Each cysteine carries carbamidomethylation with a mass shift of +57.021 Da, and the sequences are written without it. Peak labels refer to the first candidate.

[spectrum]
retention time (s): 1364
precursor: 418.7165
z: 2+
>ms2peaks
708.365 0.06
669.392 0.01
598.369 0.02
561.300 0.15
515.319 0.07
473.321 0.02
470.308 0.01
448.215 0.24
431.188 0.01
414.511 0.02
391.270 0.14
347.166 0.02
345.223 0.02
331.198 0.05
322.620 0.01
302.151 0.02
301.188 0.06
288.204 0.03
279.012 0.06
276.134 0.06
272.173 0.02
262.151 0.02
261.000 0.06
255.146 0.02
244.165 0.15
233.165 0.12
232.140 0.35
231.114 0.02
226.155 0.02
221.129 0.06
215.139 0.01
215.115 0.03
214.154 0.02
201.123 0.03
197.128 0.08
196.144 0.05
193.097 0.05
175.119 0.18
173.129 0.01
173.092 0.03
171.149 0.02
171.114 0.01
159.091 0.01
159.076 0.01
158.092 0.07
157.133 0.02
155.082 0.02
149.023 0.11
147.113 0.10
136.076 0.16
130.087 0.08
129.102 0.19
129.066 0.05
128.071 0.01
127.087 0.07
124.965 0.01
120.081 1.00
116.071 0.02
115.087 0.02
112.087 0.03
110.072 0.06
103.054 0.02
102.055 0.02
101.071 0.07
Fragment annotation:
101.071: a2
112.087: imm(R-NH3)
120.081: imm(F)
129.066: b2
158.092: y1-NH3
175.119: y1
197.128: int. IT-H2O
215.115: y2-NH3
215.139: int. IT
232.140: y2
276.134: b3
347.166: y3
431.188: y4-NH3
448.215: y4
561.300: y5
708.365: y6
Top hit: GAFITDGR (99%)
PTMs: none | Molecular formula: C36H57N11O12 | Theoretical neutral mass: 835.4188 Da | Mass error: -0.4 ppm | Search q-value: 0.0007 | Protein match: acetylglutamate kinase (PTTT1_LOCUS5746, A0A8J9S0A4) | Organism: Phaeodactylum tricornutum | Neutral mass: 835.418 Da | Order not shown by the fragments: G1-A2

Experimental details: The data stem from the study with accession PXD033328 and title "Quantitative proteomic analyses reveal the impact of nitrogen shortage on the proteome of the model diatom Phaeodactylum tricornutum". Species of origin: Phaeodactylum tricornutum. The sample: strain: Pt1 CCMP2561; material: cells; time: 7 days. The digest was prepared with trypsin. The instrument in this experiment was Q Exactive HF; ions were fragmented by HCD.